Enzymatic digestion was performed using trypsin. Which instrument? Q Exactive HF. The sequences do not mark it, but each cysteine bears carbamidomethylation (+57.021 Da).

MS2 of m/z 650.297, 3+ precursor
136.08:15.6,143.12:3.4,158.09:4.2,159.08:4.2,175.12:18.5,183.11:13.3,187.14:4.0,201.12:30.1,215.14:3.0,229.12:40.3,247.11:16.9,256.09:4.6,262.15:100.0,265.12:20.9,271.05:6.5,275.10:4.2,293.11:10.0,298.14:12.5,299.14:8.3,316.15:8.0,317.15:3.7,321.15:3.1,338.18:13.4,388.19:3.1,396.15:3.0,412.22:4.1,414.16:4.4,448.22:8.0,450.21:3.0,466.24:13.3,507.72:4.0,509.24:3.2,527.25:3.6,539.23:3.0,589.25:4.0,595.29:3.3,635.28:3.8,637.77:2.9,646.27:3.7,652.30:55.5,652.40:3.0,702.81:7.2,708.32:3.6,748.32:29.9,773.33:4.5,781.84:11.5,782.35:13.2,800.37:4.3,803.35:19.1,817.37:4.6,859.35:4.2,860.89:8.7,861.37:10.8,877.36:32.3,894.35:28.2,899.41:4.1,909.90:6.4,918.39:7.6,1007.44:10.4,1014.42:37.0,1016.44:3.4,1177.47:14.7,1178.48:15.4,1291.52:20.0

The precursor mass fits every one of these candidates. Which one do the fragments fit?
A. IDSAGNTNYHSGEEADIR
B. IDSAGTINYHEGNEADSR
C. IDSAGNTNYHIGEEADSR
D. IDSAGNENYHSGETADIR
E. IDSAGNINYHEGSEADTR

B. The matched b and y ions number 8 for A, 18 for B, 10 for C, 7 for D and 7 for E.

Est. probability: 90%
Fragment matches: 175.12 is y_1, 262.15 is y_2, 448.22 is y_4, 748.32 is y_7, 877.36 is y_8, 1014.42 is y_9, 507.72 is y_9++, 1177.47 is y_10, 589.25 is y_10++, 1291.52 is y_11, 646.27 is y_11++, 702.81 is y_12++, 781.84 is y_14++, 817.37 is y_15++, 860.89 is y_16++, 918.39 is y_17++, 229.12 is b_2, 316.15 is b_3, 158.09 is y_1-NH3, 859.35 is y_8-H2O, 637.77 is y_11-NH3++, 773.33 is y_14-NH3++, 298.14 is b_3-H2O, 527.25 is b_6-H2O, 201.12 is a_2, 159.08 is int. SA, 187.14 is int. TI-CO, 215.14 is int. TI, 317.15 is int. SAGT, 136.08 is Imm-Y, 782.35 is y_14++ isotope, 1178.48 is y_10 isotope